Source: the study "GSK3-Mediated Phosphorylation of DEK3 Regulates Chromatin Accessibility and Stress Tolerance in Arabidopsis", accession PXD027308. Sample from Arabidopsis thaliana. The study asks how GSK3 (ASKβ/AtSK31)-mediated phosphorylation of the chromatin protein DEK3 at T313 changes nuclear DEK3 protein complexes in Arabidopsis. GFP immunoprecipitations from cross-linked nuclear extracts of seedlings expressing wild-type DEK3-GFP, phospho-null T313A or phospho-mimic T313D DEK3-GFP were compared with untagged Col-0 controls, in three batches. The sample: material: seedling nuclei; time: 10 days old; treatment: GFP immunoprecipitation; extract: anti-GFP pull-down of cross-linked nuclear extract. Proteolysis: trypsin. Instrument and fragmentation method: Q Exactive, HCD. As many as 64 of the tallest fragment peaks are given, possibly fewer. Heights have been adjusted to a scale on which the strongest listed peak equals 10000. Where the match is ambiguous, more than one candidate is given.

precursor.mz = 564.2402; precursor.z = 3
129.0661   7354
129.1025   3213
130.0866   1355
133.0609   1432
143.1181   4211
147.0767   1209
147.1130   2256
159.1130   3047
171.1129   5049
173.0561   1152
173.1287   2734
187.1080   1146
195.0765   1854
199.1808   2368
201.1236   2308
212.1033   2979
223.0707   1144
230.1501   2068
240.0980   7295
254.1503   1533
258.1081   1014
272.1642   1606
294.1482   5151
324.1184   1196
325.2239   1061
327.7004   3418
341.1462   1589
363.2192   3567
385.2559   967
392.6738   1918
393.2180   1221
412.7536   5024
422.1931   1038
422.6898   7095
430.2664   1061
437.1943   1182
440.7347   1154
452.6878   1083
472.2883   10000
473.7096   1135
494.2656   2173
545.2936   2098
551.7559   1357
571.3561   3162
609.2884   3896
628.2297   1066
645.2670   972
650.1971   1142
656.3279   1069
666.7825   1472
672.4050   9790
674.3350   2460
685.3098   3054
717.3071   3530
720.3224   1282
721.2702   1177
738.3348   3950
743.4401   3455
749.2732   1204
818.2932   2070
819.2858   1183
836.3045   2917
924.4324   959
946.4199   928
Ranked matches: unknown